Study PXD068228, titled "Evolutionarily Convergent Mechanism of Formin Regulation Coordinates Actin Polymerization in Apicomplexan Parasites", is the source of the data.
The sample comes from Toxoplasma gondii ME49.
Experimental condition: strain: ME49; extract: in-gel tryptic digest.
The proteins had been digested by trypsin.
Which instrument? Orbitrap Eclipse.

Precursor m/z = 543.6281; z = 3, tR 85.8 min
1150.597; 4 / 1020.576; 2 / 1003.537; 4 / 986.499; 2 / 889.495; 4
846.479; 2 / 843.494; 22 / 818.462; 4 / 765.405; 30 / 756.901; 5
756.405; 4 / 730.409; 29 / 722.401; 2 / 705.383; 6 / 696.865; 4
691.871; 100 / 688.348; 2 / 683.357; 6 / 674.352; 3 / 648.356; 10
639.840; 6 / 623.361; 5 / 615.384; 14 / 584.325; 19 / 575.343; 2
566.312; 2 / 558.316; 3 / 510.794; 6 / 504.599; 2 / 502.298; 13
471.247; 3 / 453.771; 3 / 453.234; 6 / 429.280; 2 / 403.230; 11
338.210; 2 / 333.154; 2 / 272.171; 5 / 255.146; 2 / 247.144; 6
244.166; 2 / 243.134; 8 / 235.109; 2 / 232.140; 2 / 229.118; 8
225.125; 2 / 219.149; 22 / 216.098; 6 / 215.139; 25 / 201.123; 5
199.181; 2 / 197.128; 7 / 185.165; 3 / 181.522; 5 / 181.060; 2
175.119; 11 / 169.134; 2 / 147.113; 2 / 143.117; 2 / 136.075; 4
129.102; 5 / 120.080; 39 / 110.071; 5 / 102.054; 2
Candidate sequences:
- VFSQFNALFFRPR (99%)
PTMs: none
Calculated mass: 1627.8623 Da
Mass error: +0.1 ppm
Matched intensity: 59%
Bond coverage: 10 of 12
Protein: Dynein heavy chain, cytoplasmic (TGME49_294550, S8FCG7)
Identified fragments: 120.080 is imm(F), 175.119 is y1, 216.098 is SQ internal, 219.149 is a2, 235.109 is FS internal, 247.144 is b2, 255.146 is y2-NH3, 272.171 is y2, 333.154 is FNA internal, 453.771 is y7^2, 510.794 is y8^2, 558.316 is y4-NH3, 575.343 is y4, 584.325 is y9^2, 639.840 is y10-NH3^2, 648.356 is y10^2, 683.357 is y11-NH3^2, 691.871 is y11^2, 705.383 is y5-NH3, 722.401 is y5, 756.405 is y12-H2O^2, 756.901 is y12-NH3^2, 765.405 is y12^2, 818.462 is y6-NH3, 889.495 is y7-NH3, 1003.537 is y8-NH3, 1020.576 is y8